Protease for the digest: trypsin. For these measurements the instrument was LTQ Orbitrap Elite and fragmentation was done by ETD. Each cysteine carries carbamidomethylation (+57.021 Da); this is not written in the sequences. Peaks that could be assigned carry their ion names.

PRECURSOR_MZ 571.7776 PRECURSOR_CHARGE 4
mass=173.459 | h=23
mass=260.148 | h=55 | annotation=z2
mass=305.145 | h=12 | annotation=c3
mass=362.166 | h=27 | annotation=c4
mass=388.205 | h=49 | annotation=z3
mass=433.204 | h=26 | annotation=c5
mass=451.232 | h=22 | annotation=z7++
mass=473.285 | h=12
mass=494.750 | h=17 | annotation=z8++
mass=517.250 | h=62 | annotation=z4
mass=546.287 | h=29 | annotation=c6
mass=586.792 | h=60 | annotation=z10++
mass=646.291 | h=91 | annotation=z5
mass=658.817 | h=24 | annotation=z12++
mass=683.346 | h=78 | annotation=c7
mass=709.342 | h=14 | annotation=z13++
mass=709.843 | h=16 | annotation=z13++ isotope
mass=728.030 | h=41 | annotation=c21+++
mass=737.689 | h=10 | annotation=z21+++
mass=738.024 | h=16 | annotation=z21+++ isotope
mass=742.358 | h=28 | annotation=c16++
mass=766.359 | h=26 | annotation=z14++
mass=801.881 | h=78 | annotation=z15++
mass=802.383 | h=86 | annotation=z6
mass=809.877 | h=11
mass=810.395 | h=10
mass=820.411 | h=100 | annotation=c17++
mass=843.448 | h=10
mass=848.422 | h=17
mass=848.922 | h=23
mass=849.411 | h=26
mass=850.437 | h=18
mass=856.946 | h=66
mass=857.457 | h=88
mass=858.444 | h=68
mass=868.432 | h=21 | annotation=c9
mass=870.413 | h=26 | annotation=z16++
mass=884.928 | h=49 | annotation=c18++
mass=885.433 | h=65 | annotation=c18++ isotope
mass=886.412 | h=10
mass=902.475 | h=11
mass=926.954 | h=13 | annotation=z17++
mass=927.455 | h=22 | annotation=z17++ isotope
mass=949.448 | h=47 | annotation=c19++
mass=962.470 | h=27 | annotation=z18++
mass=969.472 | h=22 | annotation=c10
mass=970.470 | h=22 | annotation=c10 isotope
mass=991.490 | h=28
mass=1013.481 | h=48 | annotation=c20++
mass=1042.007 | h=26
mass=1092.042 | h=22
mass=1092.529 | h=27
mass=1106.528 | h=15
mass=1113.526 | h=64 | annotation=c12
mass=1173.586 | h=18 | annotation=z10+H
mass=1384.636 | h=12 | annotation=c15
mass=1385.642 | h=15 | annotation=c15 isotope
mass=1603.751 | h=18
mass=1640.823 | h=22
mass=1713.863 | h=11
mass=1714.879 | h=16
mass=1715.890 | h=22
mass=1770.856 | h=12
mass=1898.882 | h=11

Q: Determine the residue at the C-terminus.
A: Threonine, written T.

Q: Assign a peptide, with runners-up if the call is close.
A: GETGALHANTSGSPSVREEQRT - firm, 99%

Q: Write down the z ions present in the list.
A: z2, z3, z4, z5, z6, z7, z8, z10, z12, z13, z14, z15, z16, z17, z18 and z21.